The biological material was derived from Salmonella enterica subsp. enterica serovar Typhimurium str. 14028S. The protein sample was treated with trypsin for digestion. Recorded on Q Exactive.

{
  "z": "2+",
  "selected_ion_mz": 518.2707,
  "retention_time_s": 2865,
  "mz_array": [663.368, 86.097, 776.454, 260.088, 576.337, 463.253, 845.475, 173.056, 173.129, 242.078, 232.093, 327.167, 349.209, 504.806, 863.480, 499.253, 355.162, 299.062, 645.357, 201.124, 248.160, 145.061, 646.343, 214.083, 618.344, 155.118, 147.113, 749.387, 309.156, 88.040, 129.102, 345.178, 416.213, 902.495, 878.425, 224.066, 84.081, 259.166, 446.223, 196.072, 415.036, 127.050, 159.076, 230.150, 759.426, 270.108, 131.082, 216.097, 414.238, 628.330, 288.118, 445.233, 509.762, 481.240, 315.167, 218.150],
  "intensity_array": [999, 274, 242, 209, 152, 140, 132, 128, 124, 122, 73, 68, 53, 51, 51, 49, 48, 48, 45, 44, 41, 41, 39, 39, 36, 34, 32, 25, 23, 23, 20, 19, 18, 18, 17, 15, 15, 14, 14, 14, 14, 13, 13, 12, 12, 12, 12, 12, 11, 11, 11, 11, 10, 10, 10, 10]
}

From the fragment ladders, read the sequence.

Precursor at m/z 518.2707 and 2+, hence neutral mass 1034.527 Da.

Here is the y series, read from the C-terminus and starting from water plus a proton (19.018):
y1 147.113: +128.095 = K
y2 248.160: +101.047 = T
y3 349.209: +101.049 = T
y4 463.253: +114.044 = N
y5 576.337: +113.084 = L/I
y6 663.368: +87.031 = S
y7 776.454: +113.086 = L/I
y8 863.480: +87.026 = S
From the end of the y ladder to the whole peptide (MH+): 172.05 = tentatively D + G, order unknown

Reading from the N-terminal end, the b series starts at a proton (1.007):
b2 173.056: +172.049 = tentatively D + G, order unknown
b3 260.088: +87.032 = S

That gives [172.049]SLSLNTTK; these steps do not settle the rest. L stands for leucine or isoleucine, which have the same mass.

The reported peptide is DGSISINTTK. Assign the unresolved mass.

- DG: calculated 172.048, observed 172.049
The whole peptide comes to 1034.524 Da, against 1034.527 measured.

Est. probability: 0.99
Explained peaks: {"imm(K-17)": 84.081, "imm(L/I)": 86.097, "a(1)": 88.040, "y(1)-18": 129.102, "a(2)": 145.061, "y(1)": 147.113, "b(2)": 173.056, "internal SI-28": 173.129, "internal SI": 201.124, "internal NT": 216.097, "y(2)-18": 230.150, "a(3)": 232.093, "b(3)-18": 242.078, "y(2)": 248.160, "b(3)": 260.088, "internal SIN": 315.167, "internal GSIS": 345.178, "y(3)": 349.209, "b(4)-18": 355.162, "internal SINT": 416.213, "y(4)-17": 446.223, "y(4)": 463.253, "prec-17^2": 509.762, "y(5)": 576.337, "y(6)-18": 645.357, "y(6)-17": 646.343, "y(6)": 663.368, "y(7)-17": 759.426, "y(7)": 776.454, "y(8)-18": 845.475, "y(8)": 863.480, "y(9)-18": 902.495}